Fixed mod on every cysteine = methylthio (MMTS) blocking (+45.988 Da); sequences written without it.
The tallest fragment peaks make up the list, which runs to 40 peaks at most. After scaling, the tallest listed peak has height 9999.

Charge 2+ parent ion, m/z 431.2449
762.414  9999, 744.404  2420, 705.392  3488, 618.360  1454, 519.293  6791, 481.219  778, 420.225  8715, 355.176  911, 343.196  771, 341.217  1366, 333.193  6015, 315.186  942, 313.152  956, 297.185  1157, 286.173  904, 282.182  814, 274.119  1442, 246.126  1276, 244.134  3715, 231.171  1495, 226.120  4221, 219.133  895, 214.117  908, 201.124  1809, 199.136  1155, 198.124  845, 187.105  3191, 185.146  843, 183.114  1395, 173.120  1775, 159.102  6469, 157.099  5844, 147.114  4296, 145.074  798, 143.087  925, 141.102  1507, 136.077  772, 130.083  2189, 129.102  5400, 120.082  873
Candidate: VGSVVSWK
Reliability: 99%
Could also be: none found
Modifications: none | Calculated mass: 860.4756 Da | Mass error: -0.4 ppm | Bonds covered: 7 of 7 | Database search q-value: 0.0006 | Precursor neutral mass: 860.475 Da | Residues the ladder does not order: none
Fragment ions:
mz,ion
762.414,y(7)
420.225,y(3)
519.293,y(4)
333.193,y(2)
157.099,b(2)
129.102,a(2)
147.114,y(1)
226.120,b(3)-H2O
244.134,b(3)
705.392,y(6)
744.404,y(7)-H2O
618.360,y(5)
274.119,int(SW)
246.126,int(SW-CO)
343.196,b(4)

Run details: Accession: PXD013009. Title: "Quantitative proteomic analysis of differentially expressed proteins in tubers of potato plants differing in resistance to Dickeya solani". Sample from Solanum tuberosum. Sample details: material: tuber tissue. For digestion, trypsin was used. Acquisition was done on Q Exactive.